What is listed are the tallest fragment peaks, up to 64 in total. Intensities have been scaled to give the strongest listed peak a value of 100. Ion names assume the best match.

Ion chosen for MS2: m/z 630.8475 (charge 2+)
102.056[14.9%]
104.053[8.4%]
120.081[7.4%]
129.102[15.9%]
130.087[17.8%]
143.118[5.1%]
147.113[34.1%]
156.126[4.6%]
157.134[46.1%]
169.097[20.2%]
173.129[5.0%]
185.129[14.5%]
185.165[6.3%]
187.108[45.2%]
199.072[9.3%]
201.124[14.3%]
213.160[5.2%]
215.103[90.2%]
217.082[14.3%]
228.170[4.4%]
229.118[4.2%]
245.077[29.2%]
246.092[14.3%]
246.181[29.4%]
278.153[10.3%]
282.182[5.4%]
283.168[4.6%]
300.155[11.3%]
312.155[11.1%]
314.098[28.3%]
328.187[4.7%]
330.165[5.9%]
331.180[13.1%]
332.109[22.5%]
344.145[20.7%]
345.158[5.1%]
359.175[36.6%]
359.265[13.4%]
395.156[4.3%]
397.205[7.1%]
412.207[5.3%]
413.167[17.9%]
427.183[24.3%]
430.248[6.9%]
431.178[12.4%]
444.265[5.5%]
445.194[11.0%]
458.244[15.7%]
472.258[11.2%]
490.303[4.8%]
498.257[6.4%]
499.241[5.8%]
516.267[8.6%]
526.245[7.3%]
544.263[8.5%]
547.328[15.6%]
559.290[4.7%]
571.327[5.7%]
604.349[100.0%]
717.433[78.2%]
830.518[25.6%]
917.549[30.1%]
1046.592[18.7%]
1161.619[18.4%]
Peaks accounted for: 147.113 y1; 246.181 y2; 359.265 y3; 490.303 y4; 547.328 y5; 604.349 y6; 717.433 y7; 830.518 y8; 917.549 y9; 1046.592 y10; 1161.619 y11; 215.103 b2; 344.145 b3; 431.178 b4; 544.263 b5; 129.102 y1-H2O; 130.087 y1-NH3; 228.170 y2-H2O; 413.167 b4-H2O; 187.108 a2; 516.267 a5; 173.129 int(SL-CO); 185.165 int(IV-CO); 199.072 int(ES-H2O); 201.124 int(SL); 213.160 int(IV); 217.082 int(ES); 245.077 int(DE); 246.092 int(GGM); 312.155 int(ESL-H2O); 314.098 int(DES-H2O); 330.165 int(ESL); 332.109 int(DES); 359.175 int(IGGM); 445.194 int(DESL); 102.056 imm. E; 104.053 imm. M
Proposed sequence: VDESLIGGMIVK
Probability: 99%
Mods: none | Elemental formula: C55H97N13O18S | Intensity explained: 76%

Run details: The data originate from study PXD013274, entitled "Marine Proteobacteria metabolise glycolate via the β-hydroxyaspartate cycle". The sample was prepared from Paracoccus denitrificans PD1222. Recorded for this sample: strain: PD1222; material: cells; time: mid-exponential phase; extract: SDS lysate, tryptic peptides (SP3). The enzyme used for digestion was trypsin. Run on Q Exactive.